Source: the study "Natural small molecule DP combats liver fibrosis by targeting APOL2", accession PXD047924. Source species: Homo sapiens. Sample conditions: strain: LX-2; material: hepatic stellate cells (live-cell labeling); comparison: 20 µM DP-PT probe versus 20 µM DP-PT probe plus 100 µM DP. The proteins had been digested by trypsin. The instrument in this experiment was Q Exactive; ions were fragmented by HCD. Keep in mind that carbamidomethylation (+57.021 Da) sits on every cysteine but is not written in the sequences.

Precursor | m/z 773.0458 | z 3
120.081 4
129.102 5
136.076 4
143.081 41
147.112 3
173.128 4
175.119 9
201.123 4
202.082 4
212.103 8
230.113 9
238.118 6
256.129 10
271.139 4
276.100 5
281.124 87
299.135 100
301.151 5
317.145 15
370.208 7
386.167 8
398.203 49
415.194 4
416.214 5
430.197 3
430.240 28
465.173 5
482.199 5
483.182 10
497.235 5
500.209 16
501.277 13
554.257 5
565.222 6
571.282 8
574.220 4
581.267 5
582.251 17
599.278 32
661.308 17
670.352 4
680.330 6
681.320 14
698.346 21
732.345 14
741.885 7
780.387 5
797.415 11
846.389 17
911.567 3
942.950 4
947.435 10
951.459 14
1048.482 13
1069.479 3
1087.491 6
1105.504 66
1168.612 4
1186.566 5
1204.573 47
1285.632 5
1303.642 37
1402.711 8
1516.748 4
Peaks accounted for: 175.119 -> y1, 430.240 -> y4, 501.277 -> y5, 661.308 -> y6, 732.345 -> y7, 846.389 -> y8, 947.435 -> y9, 1048.482 -> y10, 1105.504 -> y11, 1204.573 -> y12, 1303.642 -> y13, 1402.711 -> y14, 1516.748 -> y15, 951.459 -> y19(2+), 143.081 -> b1, 230.113 -> b2, 317.145 -> b3, 416.214 -> b4, 1087.491 -> y11-H2O, 1186.566 -> y12-H2O, 1285.632 -> y13-H2O, 942.950 -> y19-NH3(2+), 212.103 -> b2-H2O, 299.135 -> b3-H2O, 398.203 -> b4-H2O, 202.082 -> SN internal, 238.118 -> APS-H2O internal, 256.129 -> APS internal, 301.151 -> SNV internal, 386.167 -> PSNS internal, 415.194 -> NSNV internal, 500.209 -> PSNSN internal, 599.278 -> PSNSNV internal
Interpretation: (+43.01)-VSSVPSNSNVVVGTTNACAPSAR
ID confidence: very likely
Molecular formula: C93H157N31O36S
Theoretical neutral mass: 2316.1128 Da
Precursor error: +1.2 ppm
Bonds covered: 17 of 22
Stretches of unproven order: P5-S8, P20-A22